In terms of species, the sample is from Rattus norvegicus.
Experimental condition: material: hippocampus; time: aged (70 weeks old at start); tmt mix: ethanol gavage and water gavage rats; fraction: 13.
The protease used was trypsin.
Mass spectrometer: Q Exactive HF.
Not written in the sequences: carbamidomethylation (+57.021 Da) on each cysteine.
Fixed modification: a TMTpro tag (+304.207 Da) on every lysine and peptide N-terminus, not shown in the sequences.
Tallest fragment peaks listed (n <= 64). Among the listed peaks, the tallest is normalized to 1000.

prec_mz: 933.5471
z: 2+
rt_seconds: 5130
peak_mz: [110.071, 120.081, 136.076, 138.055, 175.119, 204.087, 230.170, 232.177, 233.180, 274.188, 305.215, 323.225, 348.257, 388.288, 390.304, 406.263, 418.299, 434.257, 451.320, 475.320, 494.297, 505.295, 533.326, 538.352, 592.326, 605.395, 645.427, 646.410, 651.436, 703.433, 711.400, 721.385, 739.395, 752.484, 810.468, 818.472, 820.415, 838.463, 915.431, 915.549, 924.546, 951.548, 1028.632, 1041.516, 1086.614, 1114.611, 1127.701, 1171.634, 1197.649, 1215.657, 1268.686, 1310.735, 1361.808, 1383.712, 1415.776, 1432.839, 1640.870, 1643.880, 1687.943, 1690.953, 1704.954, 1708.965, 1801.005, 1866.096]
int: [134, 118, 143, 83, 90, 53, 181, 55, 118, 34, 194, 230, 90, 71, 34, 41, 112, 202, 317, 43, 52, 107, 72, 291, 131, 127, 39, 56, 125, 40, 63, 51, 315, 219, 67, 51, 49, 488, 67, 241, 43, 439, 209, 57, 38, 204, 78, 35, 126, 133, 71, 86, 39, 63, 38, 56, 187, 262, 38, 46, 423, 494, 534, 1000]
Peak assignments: 120.081 immonium F, 136.076 immonium Y, 305.215 tag ion, 406.263 a1+, 434.257 b1+, 451.320 y1+, 505.295 b2+, 538.352 y2+, 592.326 b3+, 651.436 y3+, 711.400 a4+, 721.385 b4-H2O+, 739.395 b4+, 752.484 y4+, 810.468 a5+, 838.463 b5+, 915.549 y5+, 924.546 p-H2O++, 951.548 b6+, 1028.632 y6+, 1086.614 a7+, 1114.611 b7+, 1127.701 y7+, 1197.649 b8-H2O+, 1215.657 b8+, 1310.735 b9-H2O+, 1361.808 y9+, 1415.776 b10+, 1432.839 y10+, 1866.096 p+
Plausible peptides: {"EASFVLYTISK": "almost certain"}
Mods: only the fixed ones
Formula: C75[13C]14H142N14[15N]4O24
Calculated mass: 1865.0795 Da
Mass error: +0.1 ppm
Matched intensity: 58%
Neutral mass: 1865.080 Da